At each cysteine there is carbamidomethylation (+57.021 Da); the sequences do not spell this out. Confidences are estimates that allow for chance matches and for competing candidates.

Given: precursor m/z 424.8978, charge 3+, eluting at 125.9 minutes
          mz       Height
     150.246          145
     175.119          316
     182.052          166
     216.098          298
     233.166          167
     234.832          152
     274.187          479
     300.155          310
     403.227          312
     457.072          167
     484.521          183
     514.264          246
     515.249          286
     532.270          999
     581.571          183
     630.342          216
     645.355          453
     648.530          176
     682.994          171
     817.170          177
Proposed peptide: SQIGELLEEVR (99%)
Mods: none; Molecular formula: C54H93N15O20; Mass error: -0.4 ppm; Intensity explained: 66%; Backbone bonds with an ion: 7 of 10; Protein: Phenylalanine--tRNA ligase beta subunit (pheT, O67620); Protein's organism: Aquifex aeolicus; Precursor neutral mass: 1271.672 Da; Stretches of unproven order: S1-Q2, I3-E5
What each peak is:
* 175.119 = y1+
* 216.098 = b2+
* 274.187 = y2+
* 300.155 = internal-IGE
* 403.227 = y3+
* 514.264 = y4-H2O+
* 515.249 = b5+
* 532.270 = y4+
* 645.355 = y5+

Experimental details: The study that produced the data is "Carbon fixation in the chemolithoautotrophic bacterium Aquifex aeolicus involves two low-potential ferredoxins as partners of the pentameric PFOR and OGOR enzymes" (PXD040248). Source organism: Aquifex aeolicus. Sample conditions: strain: VF5; material: cells; medium: SME mineral medium with thiosulfate under H2/CO2; time: late exponential phase; extract: total protein extract (5% SDS), S-Trap digestion. Digested with trypsin. Spectra were recorded on Q Exactive using HCD fragmentation.